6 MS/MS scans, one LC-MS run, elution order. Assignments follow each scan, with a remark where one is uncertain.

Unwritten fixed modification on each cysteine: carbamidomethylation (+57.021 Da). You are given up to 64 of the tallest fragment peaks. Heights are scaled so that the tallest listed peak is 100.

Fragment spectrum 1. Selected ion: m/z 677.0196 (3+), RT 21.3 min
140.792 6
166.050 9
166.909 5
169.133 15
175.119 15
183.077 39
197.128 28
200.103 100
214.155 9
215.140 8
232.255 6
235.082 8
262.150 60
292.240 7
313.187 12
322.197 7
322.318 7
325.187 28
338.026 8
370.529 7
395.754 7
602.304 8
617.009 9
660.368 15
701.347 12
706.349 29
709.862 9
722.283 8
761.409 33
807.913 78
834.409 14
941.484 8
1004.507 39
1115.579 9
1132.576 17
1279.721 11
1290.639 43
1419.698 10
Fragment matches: 175.119 y1+ +R; 262.150 y2+ +S; 706.349 y6+; 834.409 y7+ +Q; 1004.507 y9+ +GL; 1132.576 y10+ +Q; 602.304 y11++ +A; 1290.639 y12+ +S; 807.913 y15++ +PVQ; 200.103 b2+ +AQ; 313.187 b3+ +L; 701.347 y13-NH3++; 183.077 b2-NH3+; 169.133 internal PV-CO; 197.128 internal PV; 215.140 internal LT; 325.187 internal PVQ
Peptide candidates:
* AQLTPVQSAQGLQSNKDSR selected as M+1 [0.99]
Molecular formula: C83H142N28O31
Share of listed intensity explained: 73%
Precursor neutral mass: 2028.037 Da (M+1 peak)

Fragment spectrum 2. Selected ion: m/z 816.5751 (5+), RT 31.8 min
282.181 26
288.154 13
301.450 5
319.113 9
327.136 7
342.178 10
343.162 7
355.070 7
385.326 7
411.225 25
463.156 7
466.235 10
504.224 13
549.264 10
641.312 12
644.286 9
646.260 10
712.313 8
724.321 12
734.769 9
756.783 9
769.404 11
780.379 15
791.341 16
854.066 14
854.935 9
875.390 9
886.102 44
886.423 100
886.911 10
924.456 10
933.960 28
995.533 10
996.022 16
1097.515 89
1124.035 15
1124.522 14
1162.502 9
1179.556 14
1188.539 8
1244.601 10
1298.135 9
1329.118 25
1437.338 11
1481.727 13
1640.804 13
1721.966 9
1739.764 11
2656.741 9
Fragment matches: 466.235 y4+; 724.321 y6+ +EE; 1097.515 y9+ +PYL; 549.264 y9++; 1244.601 y21++; 886.102 y23+++ +PA; 504.224 b4+; 924.456 y16-H2O++; 646.260 b12-NH3++; 282.181 internal IPA; 343.162 internal PSGT; 411.225 internal PALE; 641.312 internal PKCPSA
Peptide candidates:
* TCKNPSGTCSSQIPALEGCYPKCPSAKPYLEESTMK selected as M+2 [0.50]
* TCKNPSGTCSSQ[Deamidated]IPALEGCYPKCPSAKPYLEESTMK selected as M+1 [0.05]
Either deamidation, or the instrument picked a heavier isotope.
Precursor neutral mass: 4077.839 Da (M+2 peak)

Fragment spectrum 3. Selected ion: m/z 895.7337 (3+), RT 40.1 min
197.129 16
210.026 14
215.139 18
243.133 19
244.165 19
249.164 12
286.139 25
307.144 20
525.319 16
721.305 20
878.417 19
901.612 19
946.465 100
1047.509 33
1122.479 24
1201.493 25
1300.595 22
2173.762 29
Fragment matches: 307.144 y2+ +CK; 1201.493 y10+; 1300.595 y11+ +V; 721.305 b6+; 1122.479 b9+ +WNT
Peptide candidates:
* RCEAFGWNTYVVDGHDVEELCK selected as M+1 [0.60]
Precursor neutral mass: 2684.179 Da (M+1 peak)

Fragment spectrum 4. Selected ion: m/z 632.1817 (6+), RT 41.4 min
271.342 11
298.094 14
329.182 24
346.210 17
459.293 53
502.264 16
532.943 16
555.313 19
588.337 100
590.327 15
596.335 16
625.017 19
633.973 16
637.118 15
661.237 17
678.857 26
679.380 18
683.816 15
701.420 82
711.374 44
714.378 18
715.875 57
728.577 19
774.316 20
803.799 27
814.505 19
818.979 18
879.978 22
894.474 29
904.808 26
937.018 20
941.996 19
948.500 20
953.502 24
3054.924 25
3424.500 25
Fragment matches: 346.210 y3+ +QAK; 459.293 y4+ +L; 588.337 y5+ +E; 701.420 y6+ +L; 814.505 y7+ +L; 661.237 b5+; 953.502 b26+++; 329.182 y3-NH3+
Peptide candidates:
* FSECHLAKVPAHAVITRPETRGDVVSILLELQAK selected as M+3 [0.60]
Precursor neutral mass: 3787.047 Da (M+3 peak)

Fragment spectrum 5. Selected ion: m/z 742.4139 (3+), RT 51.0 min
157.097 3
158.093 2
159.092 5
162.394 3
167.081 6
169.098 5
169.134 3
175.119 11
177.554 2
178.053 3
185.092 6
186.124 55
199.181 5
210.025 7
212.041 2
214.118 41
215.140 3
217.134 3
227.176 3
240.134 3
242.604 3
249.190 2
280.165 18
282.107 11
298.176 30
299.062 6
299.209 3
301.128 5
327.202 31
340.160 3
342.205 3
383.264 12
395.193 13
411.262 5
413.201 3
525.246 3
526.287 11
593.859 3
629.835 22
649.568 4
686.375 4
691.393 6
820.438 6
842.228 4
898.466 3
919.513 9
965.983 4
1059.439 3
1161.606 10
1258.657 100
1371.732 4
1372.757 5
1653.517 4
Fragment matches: 175.119 y1+ +R; 691.393 y6+; 820.438 y7+ +E; 919.513 y8+ +V; 1161.606 y12+; 1258.657 y13+ +P; 629.835 y13++; 1371.732 y14+ +L; 686.375 y14++; 214.118 b2+ +NV; 327.202 b3+ +L; 158.093 y1-NH3+; 186.124 a2+; 299.209 a3+; 157.097 internal PS-CO; 167.081 internal PS-H2O; 185.092 internal PS; 199.181 internal LL-CO; 227.176 internal LL; 280.165 internal PSL-H2O; 298.176 internal PSL; 340.160 internal PGGGA; 342.205 internal LLD; 411.262 internal PSLL; 413.201 internal LDPS
Peptide candidates:
* NVLLDPSLLPGGGAVEMAVSKR selected as M+2 [0.90]
Molecular formula: C97H167N27O30S
Share of listed intensity explained: 74%
Precursor neutral mass: 2224.220 Da (M+2 peak)

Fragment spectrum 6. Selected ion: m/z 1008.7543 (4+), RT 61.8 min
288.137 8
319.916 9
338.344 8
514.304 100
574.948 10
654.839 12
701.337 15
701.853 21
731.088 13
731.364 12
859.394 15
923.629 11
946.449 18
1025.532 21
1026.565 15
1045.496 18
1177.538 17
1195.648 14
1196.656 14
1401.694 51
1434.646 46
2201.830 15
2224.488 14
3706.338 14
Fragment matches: 514.304 y4+; 1045.496 y8+; 1401.694 y11+ +PKM; 701.337 y11++; 1195.648 b12+; 1196.656 b12+ isotope
Peptide candidates:
* GLPISTIKQGAEPPTFTGWFQAWDPKMWETDPLER selected as M+2 [0.40]
* GLPISTIKQ[Deamidated]GAEPPTFTGWFQAWDPKMWETDPLER selected as M+1 [0.20]
Either deamidation, or the instrument picked a heavier isotope.
Precursor neutral mass: 4030.988 Da (M+2 peak)

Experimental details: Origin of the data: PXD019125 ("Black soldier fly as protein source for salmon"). Organism: Salmo salar. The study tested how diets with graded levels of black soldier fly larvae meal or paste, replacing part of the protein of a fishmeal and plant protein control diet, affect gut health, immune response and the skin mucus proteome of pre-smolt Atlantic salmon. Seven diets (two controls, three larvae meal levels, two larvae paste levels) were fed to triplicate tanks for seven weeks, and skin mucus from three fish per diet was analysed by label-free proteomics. The sample: material: skin mucus; time: 7 weeks of feeding. Proteins were subjected to digestion with trypsin. Instrument: Q Exactive (fragmentation by HCD).